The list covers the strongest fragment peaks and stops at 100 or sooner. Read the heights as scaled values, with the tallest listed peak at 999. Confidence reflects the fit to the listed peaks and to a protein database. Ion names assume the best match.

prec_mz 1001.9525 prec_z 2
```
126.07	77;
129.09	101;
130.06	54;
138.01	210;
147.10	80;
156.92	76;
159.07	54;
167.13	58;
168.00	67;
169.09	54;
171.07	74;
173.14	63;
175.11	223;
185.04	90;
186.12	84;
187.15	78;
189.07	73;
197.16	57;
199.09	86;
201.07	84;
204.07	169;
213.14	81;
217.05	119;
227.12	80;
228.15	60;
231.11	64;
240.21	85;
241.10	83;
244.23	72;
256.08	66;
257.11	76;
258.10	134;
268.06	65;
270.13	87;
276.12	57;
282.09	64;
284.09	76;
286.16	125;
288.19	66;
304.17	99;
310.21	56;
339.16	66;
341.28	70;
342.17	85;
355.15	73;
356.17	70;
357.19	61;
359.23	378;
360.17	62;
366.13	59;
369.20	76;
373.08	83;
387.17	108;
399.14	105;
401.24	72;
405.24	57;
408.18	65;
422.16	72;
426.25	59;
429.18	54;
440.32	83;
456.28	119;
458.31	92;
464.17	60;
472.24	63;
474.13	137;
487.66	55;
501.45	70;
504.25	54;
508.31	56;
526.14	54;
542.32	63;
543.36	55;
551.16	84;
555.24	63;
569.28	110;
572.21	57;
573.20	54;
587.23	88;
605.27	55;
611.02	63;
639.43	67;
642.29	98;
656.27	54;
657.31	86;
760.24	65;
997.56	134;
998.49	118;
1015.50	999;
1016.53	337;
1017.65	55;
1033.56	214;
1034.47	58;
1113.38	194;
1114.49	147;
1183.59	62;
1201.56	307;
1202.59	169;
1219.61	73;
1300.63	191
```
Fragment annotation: 1015.50 = y11-H3PO4 | 359.23 = y3 | 1201.56 = y13-H3PO4 | 175.11 = y1 | 1113.38 = y11 | 1300.63 = y14-H3PO4 | 1202.59 = y13-H3PO4 13C | 474.13 = b5-H2O | 258.10 = b3-H2O | 387.17 = b4-H2O | 587.23 = b6-H2O | 342.17 = y3-NH3 | 171.07 = b2-H2O | 189.07 = b2 | 244.23 = y2-H2O | 341.28 = y3-H2O | 760.24 = y8-H3PO4 | 360.17 = y3 13C | 464.17 = a5 | 405.24 = b4 | 276.12 = b3 | 572.21 = y6-H3PO4 | 605.27 = b6 | 526.14 = y4
Plausible peptides: {"TSSESIVSVPASSTSGS[Phospho]PSR": "80%", "TSSESIVSVPASSTS[Phospho]GSPSR": "10%"}
These differ only in where the modification sits.
From protein: Actin-binding LIM protein 2 (Ablim2, Q8BL65)
Neutral mass: 2001.890 Da

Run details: The sample is from Mus musculus. The measurements were made on Orbitrap Fusion Lumos. Fragments were measured at unit resolution, so match them within 0.5 m/z.